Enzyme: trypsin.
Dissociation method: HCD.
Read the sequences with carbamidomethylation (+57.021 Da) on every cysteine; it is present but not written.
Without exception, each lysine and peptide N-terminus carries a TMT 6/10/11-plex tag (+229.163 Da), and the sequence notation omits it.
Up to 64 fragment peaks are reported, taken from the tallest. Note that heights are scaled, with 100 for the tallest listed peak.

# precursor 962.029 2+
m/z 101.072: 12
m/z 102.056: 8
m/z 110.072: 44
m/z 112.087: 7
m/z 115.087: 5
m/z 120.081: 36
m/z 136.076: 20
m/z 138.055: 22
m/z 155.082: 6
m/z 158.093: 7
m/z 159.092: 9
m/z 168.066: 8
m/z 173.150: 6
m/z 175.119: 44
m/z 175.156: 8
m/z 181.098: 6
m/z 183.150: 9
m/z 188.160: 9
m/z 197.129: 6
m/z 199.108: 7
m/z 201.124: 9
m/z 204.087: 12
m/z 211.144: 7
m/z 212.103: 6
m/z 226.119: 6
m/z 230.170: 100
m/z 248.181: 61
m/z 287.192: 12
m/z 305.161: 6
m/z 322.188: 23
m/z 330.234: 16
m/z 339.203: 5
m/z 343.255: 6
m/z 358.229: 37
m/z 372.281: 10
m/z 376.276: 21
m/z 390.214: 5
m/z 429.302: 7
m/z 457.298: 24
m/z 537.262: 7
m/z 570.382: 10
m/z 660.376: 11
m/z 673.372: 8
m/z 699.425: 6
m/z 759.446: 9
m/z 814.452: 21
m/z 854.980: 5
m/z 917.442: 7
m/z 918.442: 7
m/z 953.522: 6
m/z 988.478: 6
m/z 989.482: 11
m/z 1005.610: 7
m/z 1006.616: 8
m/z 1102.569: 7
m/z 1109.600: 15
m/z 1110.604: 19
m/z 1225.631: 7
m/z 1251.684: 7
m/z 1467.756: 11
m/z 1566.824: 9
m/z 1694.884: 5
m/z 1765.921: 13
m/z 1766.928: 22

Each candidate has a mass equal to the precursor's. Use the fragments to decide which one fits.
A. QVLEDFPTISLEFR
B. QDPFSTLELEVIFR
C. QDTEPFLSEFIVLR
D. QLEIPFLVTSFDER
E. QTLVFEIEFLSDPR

Option A.

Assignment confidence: very high, 99%
Annotation: intact tag 230.17 | y(1) 175.12 | b(1) 358.23 | Imm-F 120.08 | b(2) 457.30 | y(2) 322.19 | b(5) 814.45 | y(9) M+1 1110.60 | a(1) 330.23 | y(9) 1109.60 | Imm-Q 101.07 | b(3) 570.38 | Imm-E 102.06 | Imm-R-NH3 112.09 | a(2) 429.30 | y(1)-NH3 158.09 | precursor-NH3++ 953.52 | b(4) 699.43 | y(2)-NH3 305.16